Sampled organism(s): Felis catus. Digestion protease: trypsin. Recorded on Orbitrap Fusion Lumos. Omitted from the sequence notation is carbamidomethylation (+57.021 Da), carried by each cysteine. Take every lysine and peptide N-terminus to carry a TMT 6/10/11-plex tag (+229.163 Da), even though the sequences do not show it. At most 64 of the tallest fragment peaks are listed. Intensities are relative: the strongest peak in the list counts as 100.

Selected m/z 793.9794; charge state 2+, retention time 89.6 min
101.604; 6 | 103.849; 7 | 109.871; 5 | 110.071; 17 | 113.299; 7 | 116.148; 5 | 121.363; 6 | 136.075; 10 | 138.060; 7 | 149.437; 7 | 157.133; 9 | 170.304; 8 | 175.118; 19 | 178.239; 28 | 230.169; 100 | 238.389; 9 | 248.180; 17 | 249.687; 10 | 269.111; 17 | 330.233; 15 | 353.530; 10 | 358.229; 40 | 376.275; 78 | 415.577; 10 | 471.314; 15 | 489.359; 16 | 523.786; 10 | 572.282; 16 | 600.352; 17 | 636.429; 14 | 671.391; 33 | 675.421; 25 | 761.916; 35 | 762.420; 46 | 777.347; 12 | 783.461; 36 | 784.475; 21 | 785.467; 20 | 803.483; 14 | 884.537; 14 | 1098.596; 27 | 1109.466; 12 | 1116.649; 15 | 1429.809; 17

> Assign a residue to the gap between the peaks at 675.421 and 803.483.
With a residue mass of 128.059, glutamine (Q) matches the gap of 128.062.

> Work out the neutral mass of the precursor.
It is 1585.944 Da, since (m/z − 1.00728) × 2 gives that value.

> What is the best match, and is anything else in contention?
QIEALQGEIK
Match probability: 99%
Could also be: none

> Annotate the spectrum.
230.169,tag ion
376.275,y1
358.229,b1
671.391,b4
1098.596,b8
675.421,y4
784.475,b5
785.467,p-NH3++
600.352,b3
489.359,y2
471.314,b2
1116.649,y8
330.233,a1
803.483,y5

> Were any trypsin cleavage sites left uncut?
Missed sites: 0.